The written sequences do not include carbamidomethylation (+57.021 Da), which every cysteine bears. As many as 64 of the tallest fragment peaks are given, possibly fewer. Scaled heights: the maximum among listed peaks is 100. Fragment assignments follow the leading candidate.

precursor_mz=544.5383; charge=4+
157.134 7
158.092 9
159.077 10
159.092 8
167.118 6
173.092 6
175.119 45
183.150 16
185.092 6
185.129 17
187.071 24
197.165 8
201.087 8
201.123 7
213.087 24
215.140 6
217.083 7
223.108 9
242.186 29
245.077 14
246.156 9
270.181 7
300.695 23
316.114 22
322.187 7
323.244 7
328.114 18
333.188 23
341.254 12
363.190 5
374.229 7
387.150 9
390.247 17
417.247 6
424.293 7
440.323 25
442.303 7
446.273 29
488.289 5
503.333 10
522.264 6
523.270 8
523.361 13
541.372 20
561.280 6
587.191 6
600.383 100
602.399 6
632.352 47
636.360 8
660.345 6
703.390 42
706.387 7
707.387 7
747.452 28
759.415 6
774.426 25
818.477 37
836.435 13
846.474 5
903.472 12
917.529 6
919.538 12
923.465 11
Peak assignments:
* 158.092 = y1-NH3
* 173.092 = int TA
* 175.119 = y1
* 185.092 = int PD-CO
* 201.123 = int VT
* 213.087 = int PD
* 217.083 = int DE-CO
* 242.186 = b2
* 245.077 = int DE
* 300.695 = y5++
* 323.244 = b3-H2O
* 328.114 = int PDD
* 341.254 = b3
* 374.229 = y6++
* 390.247 = y3
* 440.323 = b4
* 503.333 = y4
* 523.361 = b5-H2O
* 541.372 = b5
* 587.191 = int PDDGSD
* 600.383 = y5
* 747.452 = y6
* 919.538 = y8
Potential peptides:
1. KIVVTPDDGSDETAFPISKR: low
2. KLVVTPDDGSDETAFPISKR: low
Mass alone cannot separate the I and L versions.
Precursor neutral mass: 2174.124 Da
Likely co-fragmented peptide: ADEAAWLSAR [z=2] - b2 187.071, y2 246.156, b3 316.114, y3 333.188, b4 387.150, y4 446.273, y5 632.352, y6 703.390, y7 774.426, y8 903.472

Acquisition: The specimen is from Streptomyces peucetius subsp. caesius. Digestion enzyme: trypsin. Tandem mass spectra were obtained on Q Exactive HF by means of HCD fragmentation.